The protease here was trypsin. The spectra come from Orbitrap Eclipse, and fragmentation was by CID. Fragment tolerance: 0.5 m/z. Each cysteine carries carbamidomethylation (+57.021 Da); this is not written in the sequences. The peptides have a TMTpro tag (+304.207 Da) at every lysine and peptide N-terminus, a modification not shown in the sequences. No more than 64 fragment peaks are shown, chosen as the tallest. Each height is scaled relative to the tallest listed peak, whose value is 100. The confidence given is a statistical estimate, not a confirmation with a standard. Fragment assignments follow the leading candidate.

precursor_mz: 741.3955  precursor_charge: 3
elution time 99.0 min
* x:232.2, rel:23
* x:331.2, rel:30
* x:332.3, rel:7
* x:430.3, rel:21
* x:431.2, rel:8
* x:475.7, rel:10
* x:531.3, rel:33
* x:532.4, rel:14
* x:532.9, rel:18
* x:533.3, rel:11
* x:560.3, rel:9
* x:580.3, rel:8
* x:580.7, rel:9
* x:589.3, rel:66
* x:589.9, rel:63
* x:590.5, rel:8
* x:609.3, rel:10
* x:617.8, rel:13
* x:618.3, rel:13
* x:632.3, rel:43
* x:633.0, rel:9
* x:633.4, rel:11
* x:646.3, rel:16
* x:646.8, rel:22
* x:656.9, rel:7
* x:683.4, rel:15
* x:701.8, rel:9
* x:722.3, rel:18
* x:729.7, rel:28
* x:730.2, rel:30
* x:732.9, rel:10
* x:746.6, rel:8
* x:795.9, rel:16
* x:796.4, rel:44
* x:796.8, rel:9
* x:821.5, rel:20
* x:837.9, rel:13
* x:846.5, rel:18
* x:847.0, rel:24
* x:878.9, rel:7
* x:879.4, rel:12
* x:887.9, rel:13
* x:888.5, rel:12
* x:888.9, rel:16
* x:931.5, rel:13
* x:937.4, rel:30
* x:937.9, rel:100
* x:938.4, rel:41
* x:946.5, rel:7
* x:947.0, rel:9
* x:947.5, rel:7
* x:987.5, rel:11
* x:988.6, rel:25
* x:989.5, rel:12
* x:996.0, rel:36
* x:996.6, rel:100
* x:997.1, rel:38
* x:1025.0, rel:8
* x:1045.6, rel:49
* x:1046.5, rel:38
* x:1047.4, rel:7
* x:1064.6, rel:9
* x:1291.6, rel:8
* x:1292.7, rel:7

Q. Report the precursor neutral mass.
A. 2221.165 Da, calculated as (m/z − 1.00728) × 3.

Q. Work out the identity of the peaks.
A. 232.2 (y2 +GR); 331.2 (y3 +V); 430.3 (y4 +V); 531.3 (y5 +T); 632.3 (y6 +T); 931.5 (y8 +WL); 988.6 (y9 +G); 1045.6 (y10 +G); 701.8 (y13++ +ENL); 722.3 (b5); 821.5 (b6 +V); 1064.6 (b8 +EN); 532.9 (b8++); 589.3 (b9++ +L); 617.8 (b10++ +G); 1291.6 (b11 +G); 646.3 (b11++); 796.4 (b13++ +WL); 846.5 (b14++ +T); 946.5 (b16++ +TV); 996.0 (b17++ +V); 1025.0 (b18++ +G); 887.9 (b15-H2O++); 937.4 (b16-H2O++); 431.2 (y4 13C); 532.4 (y5 13C); 989.5 (y9 13C); 1046.5 (y10 13C); 1292.7 (b11 13C)

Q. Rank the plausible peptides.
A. SDSGAVENLGGWLTTVVGR (99%)

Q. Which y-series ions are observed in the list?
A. y2, y3, y4, y5, y6, y8, y9, y10 and y13.

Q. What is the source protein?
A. Putative RNA polymerase sigma factor (KY5_5390, A0A291QFS2), residues 51 to 69.

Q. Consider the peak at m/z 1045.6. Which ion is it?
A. The identity of the m/z 1045.6 peak is y10: the last 10 residues (GGWLTTVVGR), charge 1+.

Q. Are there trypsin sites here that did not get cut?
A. No, none.